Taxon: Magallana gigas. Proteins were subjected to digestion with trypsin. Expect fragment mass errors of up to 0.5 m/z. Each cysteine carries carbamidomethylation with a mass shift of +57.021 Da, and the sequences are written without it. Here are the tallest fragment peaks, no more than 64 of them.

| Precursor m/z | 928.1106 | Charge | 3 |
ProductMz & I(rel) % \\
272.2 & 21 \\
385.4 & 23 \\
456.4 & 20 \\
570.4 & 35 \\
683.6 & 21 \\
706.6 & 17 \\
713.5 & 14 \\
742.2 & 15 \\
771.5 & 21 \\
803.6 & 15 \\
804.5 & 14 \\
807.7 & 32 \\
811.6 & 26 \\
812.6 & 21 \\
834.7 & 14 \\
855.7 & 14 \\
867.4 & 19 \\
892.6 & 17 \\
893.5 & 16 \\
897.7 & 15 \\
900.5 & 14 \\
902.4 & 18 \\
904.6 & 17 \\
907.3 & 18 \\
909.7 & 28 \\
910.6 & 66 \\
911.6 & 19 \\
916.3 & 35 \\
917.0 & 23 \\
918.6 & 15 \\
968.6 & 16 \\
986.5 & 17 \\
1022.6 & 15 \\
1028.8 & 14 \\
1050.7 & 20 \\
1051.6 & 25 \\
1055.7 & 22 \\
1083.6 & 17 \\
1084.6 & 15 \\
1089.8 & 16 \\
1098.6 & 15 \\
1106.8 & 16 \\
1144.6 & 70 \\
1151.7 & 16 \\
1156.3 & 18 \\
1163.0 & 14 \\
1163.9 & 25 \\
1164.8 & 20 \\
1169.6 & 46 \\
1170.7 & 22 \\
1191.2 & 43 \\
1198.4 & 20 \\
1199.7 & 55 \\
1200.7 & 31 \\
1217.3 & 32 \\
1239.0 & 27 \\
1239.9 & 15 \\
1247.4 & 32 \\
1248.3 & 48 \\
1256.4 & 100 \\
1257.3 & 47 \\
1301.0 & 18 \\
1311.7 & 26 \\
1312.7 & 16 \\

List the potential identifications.
1. YWSLKEDEFLGNMNEDQLNALPR (0.99)

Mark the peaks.
272.2 [y2] | 385.4 [y3] | 456.4 [y4] | 570.4 [y5] | 683.6 [y6] | 742.2 [b12^2+] | 807.7 [b13^2+] | 811.6 [y7] | 855.7 [b14-18^2+] | 986.5 [b16^2+] | 1050.7 [b17^2+] | 1051.6 [b8] | 1055.7 [y9] | 1151.7 [y10-18] | 1169.6 [y10] | 1170.7 [y10 isotope] | 1199.7 [b20^2+] | 1217.3 [y21^2+] | 1247.4 [b21-18^2+] | 1256.4 [b21^2+] | 1311.7 [b10] | 1312.7 [b10 isotope]

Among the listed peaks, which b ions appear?
b8, b10, b12, b13, b16, b17, b20 and b21.

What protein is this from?
VWFD domain-containing protein (A0A8W8J1J2), residues 555 to 577 (shared; other genes: 2).

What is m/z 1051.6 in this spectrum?
That's b8 at m/z 1051.6, in other words the first 8 residues (YWSLKEDE), charge 1+.

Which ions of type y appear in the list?
y2, y3, y4, y5, y6, y7, y9, y10 and y21.